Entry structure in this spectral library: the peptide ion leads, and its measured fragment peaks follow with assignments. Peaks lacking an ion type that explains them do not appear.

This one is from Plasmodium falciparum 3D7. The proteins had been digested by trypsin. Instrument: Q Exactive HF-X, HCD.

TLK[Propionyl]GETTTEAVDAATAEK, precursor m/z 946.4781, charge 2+
147.11	22	y1
187.14	48	a2
215.14	19	b2
242.15	32	int. K[Propionyl]G
347.19	20	y3
371.19	61	int. K[Propionyl]GE
399.26	71	b3
448.24	36	y4
472.24	17	int. K[Propionyl]GET
519.28	23	y5
585.33	15	b5
590.31	43	y6
705.34	49	y7
804.41	28	y8
839.41	17	y16++
875.45	46	y9
1004.49	36	y10
1105.54	57	y11
1206.59	55	y12
1307.64	63	y13
1436.67	24	y14
1475.70	13	y15-H2O
1493.70	100	y15
Certainty: 0.90

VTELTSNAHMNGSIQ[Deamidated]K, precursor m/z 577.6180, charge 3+
129.10	92	y1-H2O
147.11	100	y1
330.17	97	b3
476.27	23	y4
533.29	26	y5
644.81	13	y12++
647.34	6	y6
701.35	6	y13++
765.87	5	y14++
778.38	10	y7
816.40	5	b8
915.44	13	y8
986.47	5	y9
Certainty: 0.95

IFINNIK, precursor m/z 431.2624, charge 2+
86.10	100	L/I immonium
120.08	31	F immonium
129.10	6	y1-H2O
147.11	6	y1
228.14	8	int. IN
229.09	5	int. NN
233.17	35	a2
261.16	9	b2
342.18	15	int. INN
374.24	5	b3
488.29	11	b4
601.37	27	y5
748.44	16	y6
Certainty: 0.85